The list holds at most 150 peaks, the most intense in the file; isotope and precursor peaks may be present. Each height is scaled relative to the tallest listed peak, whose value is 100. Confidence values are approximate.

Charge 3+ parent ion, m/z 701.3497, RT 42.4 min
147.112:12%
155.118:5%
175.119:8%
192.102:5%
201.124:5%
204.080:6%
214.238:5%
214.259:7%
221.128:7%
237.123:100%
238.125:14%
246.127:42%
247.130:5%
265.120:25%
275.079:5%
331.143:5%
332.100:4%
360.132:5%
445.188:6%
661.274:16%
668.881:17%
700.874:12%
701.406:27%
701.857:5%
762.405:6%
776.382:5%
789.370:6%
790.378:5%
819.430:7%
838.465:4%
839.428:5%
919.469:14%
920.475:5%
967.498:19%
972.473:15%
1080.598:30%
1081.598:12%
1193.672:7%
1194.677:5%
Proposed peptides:
* TYAENC[Carbamidomethyl]GLIIENGRNHLK | 0.90
Mods: carbamidomethylation on C6 | Mass error: -4.8 ppm | Intensity explained: 56% | Backbone bonds with an ion: 8 of 17 | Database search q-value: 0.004 | Stretches of unproven order: T1-Y2, A3-E4, C6-L8, N12-L17
Annotation: 147.112 y1, 237.123 a2, 238.125 a2 isotope, 265.120 b2, 275.079 internal NC[Carbamidomethyl], 331.143 internal C[Carbamidomethyl]GL, 332.100 internal NC[Carbamidomethyl]G, 445.188 internal NC[Carbamidomethyl]GL, 762.405 y13(2+), 819.430 y14(2+), 838.465 y7, 919.469 y16(2+), 967.498 y8, 1080.598 y9, 1081.598 y9 isotope, 1193.672 y10, 1194.677 y10 isotope

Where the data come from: The biological material was derived from Dreissena polymorpha. Digest: trypsin. Instrument used: Q Exactive HF.